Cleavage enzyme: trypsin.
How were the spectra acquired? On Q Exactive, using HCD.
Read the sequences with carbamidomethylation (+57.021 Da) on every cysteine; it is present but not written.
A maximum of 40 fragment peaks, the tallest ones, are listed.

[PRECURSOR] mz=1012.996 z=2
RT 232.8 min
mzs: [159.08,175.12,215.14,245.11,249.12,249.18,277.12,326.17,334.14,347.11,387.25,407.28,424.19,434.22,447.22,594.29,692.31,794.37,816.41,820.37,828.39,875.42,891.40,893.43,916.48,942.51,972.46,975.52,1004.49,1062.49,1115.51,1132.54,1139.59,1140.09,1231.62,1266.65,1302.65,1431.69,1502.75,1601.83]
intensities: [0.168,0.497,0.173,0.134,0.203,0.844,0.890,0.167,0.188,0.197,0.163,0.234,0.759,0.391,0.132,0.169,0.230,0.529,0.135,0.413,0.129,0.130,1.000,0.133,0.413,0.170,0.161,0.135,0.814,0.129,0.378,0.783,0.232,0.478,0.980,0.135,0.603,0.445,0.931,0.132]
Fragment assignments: 891.40 y8, 1231.62 y11, 1502.75 y14, 277.12 b2, 1004.49 y9, 1132.54 y10, 424.19 b3, 1302.65 y12, 794.37 b7, 1431.69 y13, 820.37 y7, 434.22 y4, 1115.51 y10-NH3, 692.31 y6, 249.12 a2, 594.29 b5, 159.08 int TG, 893.43 b8, 447.22 int EFVA, 875.42 b8-H2O
First choice: FEFVAEAVQLAQEETGEK, probability 99%
Chemical formula: C90H137N21O32
Theoretical neutral mass: 2023.9739 Da
Explained intensity: 68%
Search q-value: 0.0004
Precursor neutral mass: 2023.977 Da
Residues whose order the peaks leave open: F1-E2, T15-K18